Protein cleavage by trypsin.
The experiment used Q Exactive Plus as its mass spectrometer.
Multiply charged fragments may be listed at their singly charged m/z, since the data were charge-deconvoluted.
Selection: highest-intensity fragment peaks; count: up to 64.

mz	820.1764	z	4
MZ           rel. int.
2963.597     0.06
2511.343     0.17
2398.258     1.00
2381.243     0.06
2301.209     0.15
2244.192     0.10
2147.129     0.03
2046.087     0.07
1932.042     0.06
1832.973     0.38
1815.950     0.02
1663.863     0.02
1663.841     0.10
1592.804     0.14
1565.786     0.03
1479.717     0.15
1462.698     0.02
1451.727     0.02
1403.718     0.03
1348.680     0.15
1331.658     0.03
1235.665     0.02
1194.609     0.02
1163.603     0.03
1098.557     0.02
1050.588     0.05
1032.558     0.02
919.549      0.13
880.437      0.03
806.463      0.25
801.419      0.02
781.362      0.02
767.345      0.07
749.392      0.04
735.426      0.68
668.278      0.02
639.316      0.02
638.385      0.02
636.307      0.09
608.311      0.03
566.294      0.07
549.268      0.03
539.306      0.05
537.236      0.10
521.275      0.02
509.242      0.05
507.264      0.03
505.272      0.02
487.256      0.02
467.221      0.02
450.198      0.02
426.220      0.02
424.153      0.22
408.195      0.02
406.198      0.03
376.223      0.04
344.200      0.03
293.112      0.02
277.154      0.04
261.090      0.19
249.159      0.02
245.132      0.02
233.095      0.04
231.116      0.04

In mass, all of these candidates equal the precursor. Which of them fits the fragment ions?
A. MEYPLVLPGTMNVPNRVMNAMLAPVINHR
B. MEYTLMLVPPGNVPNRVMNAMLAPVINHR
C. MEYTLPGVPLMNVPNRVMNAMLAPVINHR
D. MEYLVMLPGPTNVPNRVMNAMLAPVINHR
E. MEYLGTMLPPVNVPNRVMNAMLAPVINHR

It's D: MEYLVMLPGPTNVPNRVMNAMLAPVINHR. The matched b and y ions number 13 for A, 13 for B, 13 for C, 21 for D and 14 for E.

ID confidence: 99%
Annotation: [(426.220, "y3"), (539.306, "y4"), (735.426, "y6"), (806.463, "y7"), (919.549, "y8"), (1050.588, "y9"), (1235.665, "y11"), (1832.973, "y16"), (1932.042, "y17"), (2046.087, "y18"), (2147.129, "y19"), (2244.192, "y20"), (2301.209, "y21"), (2398.258, "y22"), (2511.343, "y23"), (261.090, "b2"), (424.153, "b3"), (537.236, "b4"), (636.307, "b5"), (767.345, "b6"), (880.437, "b7"), (1815.950, "y16-NH3"), (2381.243, "y22-NH3"), (233.095, "a2"), (509.242, "a4"), (608.311, "a5"), (231.116, "internal VM"), (245.132, "internal ML"), (249.159, "internal YL-CO"), (277.154, "internal YL"), (293.112, "internal EY"), (344.200, "internal LVM"), (376.223, "internal YLV"), (406.198, "internal EYL"), (467.221, "internal PGPTN"), (507.264, "internal YLVM"), (566.294, "internal PGPTNV")]